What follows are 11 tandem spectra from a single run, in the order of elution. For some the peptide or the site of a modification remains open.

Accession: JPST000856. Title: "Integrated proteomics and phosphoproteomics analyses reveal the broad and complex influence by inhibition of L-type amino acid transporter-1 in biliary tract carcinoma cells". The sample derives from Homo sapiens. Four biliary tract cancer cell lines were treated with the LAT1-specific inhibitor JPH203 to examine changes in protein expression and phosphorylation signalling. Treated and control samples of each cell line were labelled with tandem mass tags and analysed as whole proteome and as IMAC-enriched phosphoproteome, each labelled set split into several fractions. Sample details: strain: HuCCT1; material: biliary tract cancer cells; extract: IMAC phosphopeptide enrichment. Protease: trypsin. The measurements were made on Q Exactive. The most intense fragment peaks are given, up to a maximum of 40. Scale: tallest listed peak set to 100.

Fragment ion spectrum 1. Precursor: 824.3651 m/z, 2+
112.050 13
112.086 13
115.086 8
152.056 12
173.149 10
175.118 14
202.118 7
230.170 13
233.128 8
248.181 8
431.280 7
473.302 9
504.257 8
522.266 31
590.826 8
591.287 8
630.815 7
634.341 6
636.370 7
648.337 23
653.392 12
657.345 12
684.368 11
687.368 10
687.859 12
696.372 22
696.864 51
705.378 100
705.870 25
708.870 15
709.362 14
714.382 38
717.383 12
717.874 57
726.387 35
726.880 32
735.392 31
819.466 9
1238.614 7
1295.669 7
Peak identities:
| m/z | ion |
|---|---|
| 175.12 | y1 |
| 522.27 | y4 |
| 473.30 | b2 |
| 636.37 | b3 |
| 504.26 | y4-H2O |
| 591.29 | y5-H3PO4 |
| 705.38 | b4-H3PO4 |
| 112.09 | imm. R-NH3 |
| 230.17 | intact tag |
Top hit: (+229.16)-SRYS(+79.97)RS(+79.97)PYSR - 0.80 or (+229.16)-SRY(+79.97)SRS(+79.97)PYSR - 0.10
The peaks do not settle the modification site.

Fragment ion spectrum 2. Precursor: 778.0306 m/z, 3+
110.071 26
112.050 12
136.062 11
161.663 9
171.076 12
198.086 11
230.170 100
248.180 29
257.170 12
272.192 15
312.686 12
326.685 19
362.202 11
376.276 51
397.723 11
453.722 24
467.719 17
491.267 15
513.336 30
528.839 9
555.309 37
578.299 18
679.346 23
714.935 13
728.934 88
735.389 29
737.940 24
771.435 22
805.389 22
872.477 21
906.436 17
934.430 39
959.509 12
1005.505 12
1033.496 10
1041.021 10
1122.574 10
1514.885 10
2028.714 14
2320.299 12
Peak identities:
| m/z | ion |
|---|---|
| 376.28 | y1 |
| 513.34 | y2 |
| 257.17 | y2++ |
| 771.44 | y5 |
| 872.48 | y6 |
| 959.51 | y7 |
| 491.27 | b3 |
| 578.30 | b4 |
| 679.35 | b5 |
| 805.39 | b7-H3PO4 |
| 934.43 | b8-H3PO4 |
| 1033.50 | b9-H3PO4 |
| 110.07 | imm. H |
| 230.17 | intact tag |
Top hit: (+229.16)-SSSSTGS(+79.97)EVGGQSTGSNHK(+229.16) - 0.98

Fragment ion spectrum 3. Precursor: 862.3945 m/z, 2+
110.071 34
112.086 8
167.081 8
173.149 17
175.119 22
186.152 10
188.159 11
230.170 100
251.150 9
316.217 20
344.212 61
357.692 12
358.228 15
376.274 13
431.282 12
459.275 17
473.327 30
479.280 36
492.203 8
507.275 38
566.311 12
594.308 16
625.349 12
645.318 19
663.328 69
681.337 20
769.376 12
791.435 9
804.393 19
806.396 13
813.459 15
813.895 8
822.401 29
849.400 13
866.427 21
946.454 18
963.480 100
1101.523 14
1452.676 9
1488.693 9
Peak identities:
| m/z | ion |
|---|---|
| 175.12 | y1 |
| 769.38 | y6 |
| 866.43 | y7 |
| 963.48 | y8 |
| 344.21 | b1 |
| 507.28 | b2 |
| 594.31 | b3 |
| 849.40 | y7-NH3 |
| 946.45 | y8-NH3 |
| 663.33 | b4-H3PO4 |
| 316.22 | a1 |
| 479.28 | a2 |
| 566.31 | a3 |
| 251.15 | int(HL) |
| 492.20 | int(PPC(+57.02)H) |
| 110.07 | imm. H |
| 112.09 | imm. R-NH3 |
| 230.17 | intact tag |
Top hit: (+229.16)-NYSS(+79.97)PPPC(+57.02)HLSR - 0.99

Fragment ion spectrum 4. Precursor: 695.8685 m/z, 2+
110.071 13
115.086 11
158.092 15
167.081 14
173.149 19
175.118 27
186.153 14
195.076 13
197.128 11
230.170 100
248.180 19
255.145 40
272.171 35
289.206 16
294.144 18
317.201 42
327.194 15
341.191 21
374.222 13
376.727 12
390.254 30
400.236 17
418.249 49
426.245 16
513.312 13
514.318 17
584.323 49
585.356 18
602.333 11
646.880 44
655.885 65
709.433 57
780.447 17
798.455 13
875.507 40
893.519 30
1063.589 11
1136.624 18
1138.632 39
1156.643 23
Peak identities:
| m/z | ion |
|---|---|
| 175.12 | y1 |
| 272.17 | y2 |
| 513.31 | y4 |
| 709.43 | y6 |
| 317.20 | b1 |
| 418.25 | b2 |
| 158.09 | y1-NH3 |
| 255.15 | y2-NH3 |
| 875.51 | y8-H3PO4 |
| 584.32 | b4-H3PO4 |
| 780.45 | b6-H3PO4 |
| 893.52 | b7-H3PO4 |
| 289.21 | a1 |
| 390.25 | a2 |
| 646.88 | precursor-H3PO4++ |
| 197.13 | int(PV) |
| 230.17 | intact tag |
Top hit: (+229.16)-STPS(+79.97)PVLQPR - 0.99

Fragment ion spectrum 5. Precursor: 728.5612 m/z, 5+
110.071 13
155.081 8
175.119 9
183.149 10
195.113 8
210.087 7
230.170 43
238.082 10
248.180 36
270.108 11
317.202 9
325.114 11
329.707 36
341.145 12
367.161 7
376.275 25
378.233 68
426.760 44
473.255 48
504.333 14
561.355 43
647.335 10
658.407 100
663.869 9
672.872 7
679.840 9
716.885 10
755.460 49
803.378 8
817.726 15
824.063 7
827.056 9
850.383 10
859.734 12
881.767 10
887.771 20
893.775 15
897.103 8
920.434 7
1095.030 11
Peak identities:
| m/z | ion |
|---|---|
| 376.28 | y1 |
| 504.33 | y2 |
| 561.36 | y3 |
| 658.41 | y4 |
| 329.71 | y4++ |
| 755.46 | y5 |
| 378.23 | y5++ |
| 426.76 | y6++ |
| 317.20 | b1 |
| 473.26 | b3-H3PO4 |
| 155.08 | int(PG) |
| 195.11 | int(PP) |
| 341.15 | int(PGEG) |
| 230.17 | intact tag |
Top hit: (+229.16)-SSS(+79.97)PAGETEGDREPQARPGEGTAPLPPPGQK(+229.16) - 0.70 or (+229.16)-SS(+79.97)SPAGETEGDREPQARPGEGTAPLPPPGQK(+229.16) - 0.20
The peaks do not settle the modification site.

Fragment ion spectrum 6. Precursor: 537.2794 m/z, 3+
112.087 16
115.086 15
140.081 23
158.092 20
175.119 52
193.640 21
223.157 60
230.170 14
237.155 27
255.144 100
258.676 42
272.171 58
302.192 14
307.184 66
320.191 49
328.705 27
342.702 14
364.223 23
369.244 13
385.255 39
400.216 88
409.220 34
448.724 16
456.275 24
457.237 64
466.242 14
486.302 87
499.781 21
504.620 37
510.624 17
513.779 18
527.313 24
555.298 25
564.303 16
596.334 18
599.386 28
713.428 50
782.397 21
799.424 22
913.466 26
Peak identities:
| m/z | ion |
|---|---|
| 175.12 | y1 |
| 272.17 | y2 |
| 385.26 | y3 |
| 486.30 | y4 |
| 599.39 | y5 |
| 713.43 | y6 |
| 193.64 | b1++ |
| 237.16 | b2++ |
| 158.09 | y1-NH3 |
| 255.14 | y2-NH3 |
| 456.28 | b2-NH3 |
| 527.31 | b3-NH3 |
| 307.18 | b4-H3PO4++ |
| 342.70 | b5-H3PO4++ |
| 799.42 | b6-H3PO4 |
| 400.22 | b6-H3PO4++ |
| 913.47 | b7-H3PO4 |
| 457.24 | b7-H3PO4++ |
| 513.78 | b8-H3PO4++ |
| 564.30 | b9-H3PO4++ |
| 504.62 | precursor-H3PO4+++ |
| 112.09 | imm. R-NH3 |
| 230.17 | intact tag |
Top hit: (+229.16)-RSAS(+79.97)ADNLTLPR - 0.99

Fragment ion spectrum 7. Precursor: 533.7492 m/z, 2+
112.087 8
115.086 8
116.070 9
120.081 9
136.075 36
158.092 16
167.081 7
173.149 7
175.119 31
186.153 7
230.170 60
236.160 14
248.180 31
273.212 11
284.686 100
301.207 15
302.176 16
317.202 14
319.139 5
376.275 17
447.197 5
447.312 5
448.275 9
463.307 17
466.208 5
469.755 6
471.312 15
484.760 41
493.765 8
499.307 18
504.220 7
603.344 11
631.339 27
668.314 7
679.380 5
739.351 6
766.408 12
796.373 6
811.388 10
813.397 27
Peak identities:
| m/z | ion |
|---|---|
| 175.12 | y1 |
| 301.21 | b1 |
| 448.28 | b2 |
| 158.09 | y1-NH3 |
| 668.31 | y6-H3PO4 |
| 631.34 | b5-H3PO4 |
| 273.21 | a1 |
| 484.76 | precursor-H3PO4++ |
| 112.09 | imm. R-NH3 |
| 120.08 | imm. F |
| 136.08 | imm. Y |
| 230.17 | intact tag |
Top hit: (+229.16)-AFGS(+79.97)GYR - 0.95

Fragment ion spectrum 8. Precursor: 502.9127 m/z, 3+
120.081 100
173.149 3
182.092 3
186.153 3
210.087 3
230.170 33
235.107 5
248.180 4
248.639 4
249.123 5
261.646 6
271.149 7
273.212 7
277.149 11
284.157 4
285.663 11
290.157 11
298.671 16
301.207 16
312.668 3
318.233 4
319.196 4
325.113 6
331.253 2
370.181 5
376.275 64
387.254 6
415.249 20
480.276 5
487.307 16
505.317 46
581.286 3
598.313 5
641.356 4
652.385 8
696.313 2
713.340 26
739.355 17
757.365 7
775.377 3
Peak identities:
| m/z | ion |
|---|---|
| 376.28 | y1 |
| 505.32 | y2 |
| 652.39 | y3 |
| 301.21 | b1 |
| 415.25 | b2 |
| 487.31 | y2-H2O |
| 757.37 | b6-H3PO4 |
| 273.21 | a1 |
| 387.25 | a2 |
| 120.08 | imm. F |
| 230.17 | intact tag |
Top hit: (+229.16)-ANTS(+79.97)GDFEK(+229.16) - 0.65 or (+229.16)-ANT(+79.97)SGDFEK(+229.16) - 0.35
The peaks do not settle the modification site.

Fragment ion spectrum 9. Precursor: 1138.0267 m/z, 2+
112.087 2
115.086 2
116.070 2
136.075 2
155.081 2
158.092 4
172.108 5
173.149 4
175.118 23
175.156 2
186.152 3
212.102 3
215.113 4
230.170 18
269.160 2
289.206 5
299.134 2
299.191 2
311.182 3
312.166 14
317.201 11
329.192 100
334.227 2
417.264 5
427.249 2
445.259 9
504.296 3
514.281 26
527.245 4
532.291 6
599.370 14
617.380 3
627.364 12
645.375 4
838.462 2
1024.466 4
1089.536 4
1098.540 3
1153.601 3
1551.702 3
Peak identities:
| m/z | ion |
|---|---|
| 175.12 | y1 |
| 329.19 | y3 |
| 1024.47 | y9 |
| 317.20 | b1 |
| 445.26 | b2 |
| 532.29 | b3 |
| 645.38 | b4 |
| 158.09 | y1-NH3 |
| 215.11 | y2-NH3 |
| 311.18 | y3-H2O |
| 312.17 | y3-NH3 |
| 427.25 | b2-H2O |
| 514.28 | b3-H2O |
| 627.36 | b4-H2O |
| 838.46 | b6-H2O |
| 1153.60 | b9-H3PO4 |
| 289.21 | a1 |
| 417.26 | a2 |
| 504.30 | a3 |
| 617.38 | a4 |
| 155.08 | int(PG) |
| 212.10 | int(PN) |
| 112.09 | imm. R-NH3 |
| 136.08 | imm. Y |
| 230.17 | intact tag |
Top hit: (+229.16)-SQSLPNS(+79.97)LDYTQTSDPGR - 0.85

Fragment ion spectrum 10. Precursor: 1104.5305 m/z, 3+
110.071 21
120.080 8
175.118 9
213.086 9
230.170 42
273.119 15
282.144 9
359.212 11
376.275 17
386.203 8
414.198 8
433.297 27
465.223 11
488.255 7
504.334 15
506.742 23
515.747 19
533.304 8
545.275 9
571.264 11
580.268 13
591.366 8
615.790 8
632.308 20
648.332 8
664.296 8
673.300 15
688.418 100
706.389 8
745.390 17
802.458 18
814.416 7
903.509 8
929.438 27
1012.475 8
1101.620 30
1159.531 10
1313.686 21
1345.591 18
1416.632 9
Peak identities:
| m/z | ion |
|---|---|
| 376.28 | y1 |
| 433.30 | y2 |
| 504.33 | y3 |
| 591.37 | y4 |
| 688.42 | y5 |
| 802.46 | y6 |
| 903.51 | y7 |
| 1313.69 | y11 |
| 359.21 | b1 |
| 488.26 | b2 |
| 545.28 | b3 |
| 632.31 | b4 |
| 745.39 | b5 |
| 814.42 | b6-H3PO4 |
| 929.44 | b7-H3PO4 |
| 1159.53 | b9-H3PO4 |
| 1345.59 | b11-H3PO4 |
| 1416.63 | b12-H3PO4 |
| 213.09 | int(PD) |
| 273.12 | int(SGQ) |
| 386.20 | int(SGQL) |
| 414.20 | int(PTTN) |
| 230.17 | intact tag |
Top hit: (+229.16)-EEGSLS(+79.97)DTEADAVSGQLPDPTTNPSAGK(+229.16) - 0.85

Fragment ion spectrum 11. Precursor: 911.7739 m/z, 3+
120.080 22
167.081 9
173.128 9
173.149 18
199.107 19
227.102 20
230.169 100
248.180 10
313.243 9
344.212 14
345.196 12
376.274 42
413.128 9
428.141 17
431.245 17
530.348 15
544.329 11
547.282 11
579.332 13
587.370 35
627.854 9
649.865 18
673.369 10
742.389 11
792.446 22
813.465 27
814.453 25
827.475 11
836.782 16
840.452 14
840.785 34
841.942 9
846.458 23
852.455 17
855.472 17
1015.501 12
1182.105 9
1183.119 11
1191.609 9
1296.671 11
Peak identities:
| m/z | ion |
|---|---|
| 376.27 | y1 |
| 530.35 | y3 |
| 587.37 | y4 |
| 813.47 | y6 |
| 547.28 | y8++ |
| 344.21 | b1 |
| 431.25 | b2 |
| 544.33 | b3 |
| 673.37 | b4 |
| 841.94 | y14-H3PO4++ |
| 742.39 | b5-H3PO4 |
| 855.47 | b6-H3PO4 |
| 230.17 | intact tag |
Top hit: (+229.16)-NSLES(+79.97)ISSIDRELS(+79.97)PEGPGK(+229.16) - 0.55 or (+229.16)-NSLES(+79.97)ISS(+79.97)IDRELSPEGPGK(+229.16) - 0.25 or (+229.16)-NSLES(+79.97)IS(+79.97)SIDRELSPEGPGK(+229.16) - 0.15
The peaks do not settle the modification site.